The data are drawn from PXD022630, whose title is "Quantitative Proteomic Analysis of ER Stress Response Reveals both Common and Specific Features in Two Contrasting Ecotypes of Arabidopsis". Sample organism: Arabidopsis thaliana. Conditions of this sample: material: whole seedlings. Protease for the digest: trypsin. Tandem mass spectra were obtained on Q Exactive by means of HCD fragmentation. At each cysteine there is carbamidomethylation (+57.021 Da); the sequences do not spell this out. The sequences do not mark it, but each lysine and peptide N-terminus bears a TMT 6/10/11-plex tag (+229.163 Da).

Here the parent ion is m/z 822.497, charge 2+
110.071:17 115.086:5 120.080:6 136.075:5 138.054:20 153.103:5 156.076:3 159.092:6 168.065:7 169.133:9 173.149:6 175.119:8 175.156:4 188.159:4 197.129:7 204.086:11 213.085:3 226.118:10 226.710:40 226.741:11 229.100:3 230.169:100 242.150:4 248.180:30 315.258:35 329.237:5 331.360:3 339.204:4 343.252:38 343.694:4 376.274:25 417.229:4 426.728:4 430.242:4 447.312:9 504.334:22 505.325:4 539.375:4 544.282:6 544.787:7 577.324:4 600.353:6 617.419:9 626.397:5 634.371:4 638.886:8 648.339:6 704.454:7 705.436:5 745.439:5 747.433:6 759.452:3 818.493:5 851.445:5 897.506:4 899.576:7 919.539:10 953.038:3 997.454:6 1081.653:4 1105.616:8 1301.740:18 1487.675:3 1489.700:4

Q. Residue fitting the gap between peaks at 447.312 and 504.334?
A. For a gap of 57.022, the match is glycine (G), with residue mass 57.021.

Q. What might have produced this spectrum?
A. IPVWTNSIGAK
Posterior probability: 99%

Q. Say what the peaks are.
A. 376.274 (y1), 447.312 (y2), 504.334 (y3), 617.419 (y4), 704.454 (y5), 818.493 (y6), 919.539 (y7), 1105.616 (y8), 1301.740 (y10), 343.252 (b1), 539.375 (b3), 315.258 (a1), 242.150 (internal-IGA), 159.092 (imm(W)), 230.169 (cleaved tag)

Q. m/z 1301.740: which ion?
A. The ion y10 accounts for m/z 1301.740: the last 10 residues (PVWTNSIGAK), charge 1+.

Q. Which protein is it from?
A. Proline-tRNA ligase (DUF1680) (At5g12960, Q84W43), residues 566 to 576 (not unique: other genes encoding it, 8).